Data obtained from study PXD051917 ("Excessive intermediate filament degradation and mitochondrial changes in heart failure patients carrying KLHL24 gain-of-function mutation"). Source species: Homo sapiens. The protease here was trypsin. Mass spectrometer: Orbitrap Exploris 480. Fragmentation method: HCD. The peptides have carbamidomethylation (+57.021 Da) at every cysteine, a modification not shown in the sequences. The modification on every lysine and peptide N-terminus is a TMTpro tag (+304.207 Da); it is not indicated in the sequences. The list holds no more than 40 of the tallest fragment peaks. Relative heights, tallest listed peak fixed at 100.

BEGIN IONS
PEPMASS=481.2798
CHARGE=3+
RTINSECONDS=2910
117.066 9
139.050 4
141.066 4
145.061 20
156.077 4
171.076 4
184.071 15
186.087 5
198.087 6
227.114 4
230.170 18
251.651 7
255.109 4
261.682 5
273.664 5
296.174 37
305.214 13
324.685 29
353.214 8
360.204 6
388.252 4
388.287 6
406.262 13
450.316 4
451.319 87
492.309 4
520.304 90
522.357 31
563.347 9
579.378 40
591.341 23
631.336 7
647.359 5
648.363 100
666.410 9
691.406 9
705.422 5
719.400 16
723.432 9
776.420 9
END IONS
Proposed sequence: TNAGAGSGAK
Est. probability: 99%
Mods: only the fixed ones
Molecular formula: C48[13C]14H106N14[15N]4O20
Calculated mass: 1440.8182 Da
Intensity explained: 76%
Backbone bonds with an ion: 9 of 9
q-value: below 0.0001
Taxon: Homo sapiens
Observed mass: 1440.818 Da
Annotated peaks:
117.066 → int(GS-CO)
145.061 → int(GS)
186.087 → int(NA)
261.682 → y2++
305.214 → intact tag
353.214 → y5-H2O++
406.262 → b1+
451.319 → y1+
492.309 → a2+
520.304 → b2+
522.357 → y2+
563.347 → a3+
579.378 → y3+
591.341 → b3+
631.336 → b4-NH3+
648.363 → b4+
666.410 → y4+
691.406 → a5+
705.422 → y5-H2O+
719.400 → b5+
723.432 → y5+
776.420 → b6+